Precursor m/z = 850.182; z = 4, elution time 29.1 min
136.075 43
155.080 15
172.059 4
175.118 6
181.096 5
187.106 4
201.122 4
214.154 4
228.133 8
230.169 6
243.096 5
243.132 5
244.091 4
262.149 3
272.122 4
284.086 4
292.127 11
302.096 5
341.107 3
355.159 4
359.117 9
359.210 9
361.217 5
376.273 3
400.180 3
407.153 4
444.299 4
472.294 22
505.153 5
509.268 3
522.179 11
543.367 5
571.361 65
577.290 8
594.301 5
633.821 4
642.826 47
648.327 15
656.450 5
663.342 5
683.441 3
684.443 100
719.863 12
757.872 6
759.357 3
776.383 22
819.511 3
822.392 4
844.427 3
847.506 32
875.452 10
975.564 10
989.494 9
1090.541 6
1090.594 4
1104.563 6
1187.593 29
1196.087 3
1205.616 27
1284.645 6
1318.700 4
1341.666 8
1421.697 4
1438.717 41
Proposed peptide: [TMT6plex]-EIVIYQDDLEGDVQIPGPPTNVQASEVSR [0.99]
Modified residues: a TMT 6/10/11-plex tag on the N-terminus; Matched intensity: 91%; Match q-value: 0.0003
Matched peaks: [(175.118, "y1"), (262.149, "y2"), (361.217, "y3"), (577.290, "y5"), (648.327, "y6"), (776.383, "y7"), (875.452, "y8"), (989.494, "y9"), (1090.541, "y10"), (1187.593, "y11"), (594.301, "y11(2+)"), (1284.645, "y12"), (642.826, "y12(2+)"), (1341.666, "y13"), (1438.717, "y14"), (719.863, "y14(2+)"), (359.210, "b1"), (472.294, "b2"), (571.361, "b3"), (684.443, "b4"), (847.506, "b5"), (975.564, "b6"), (1090.594, "b7"), (1205.616, "b8"), (1318.700, "b9"), (759.357, "y7-NH3"), (633.821, "y12-H2O(2+)"), (1421.697, "y14-NH3"), (444.299, "a2"), (543.367, "a3"), (656.450, "a4"), (819.511, "a5"), (155.080, "internal-PG"), (187.106, "internal-VS"), (228.133, "internal-VQ"), (243.132, "internal-LE"), (244.091, "internal-QD"), (272.122, "internal-GDV"), (284.086, "internal-EGD-H2O"), (292.127, "internal-YQ"), (302.096, "internal-EGD"), (359.117, "internal-QDD"), (400.180, "internal-GDVQ"), (407.153, "internal-YQD"), (509.268, "internal-PPTNV"), (522.179, "internal-YQDD"), (136.075, "Y immonium"), (230.169, "cleaved tag")]

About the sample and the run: They suggest casein labelled with tandem mass tags (TMT) and measured in four runs, possibly as a method or standard test. Protease for the digest: trypsin. Spectra were acquired by HCD fragmentation.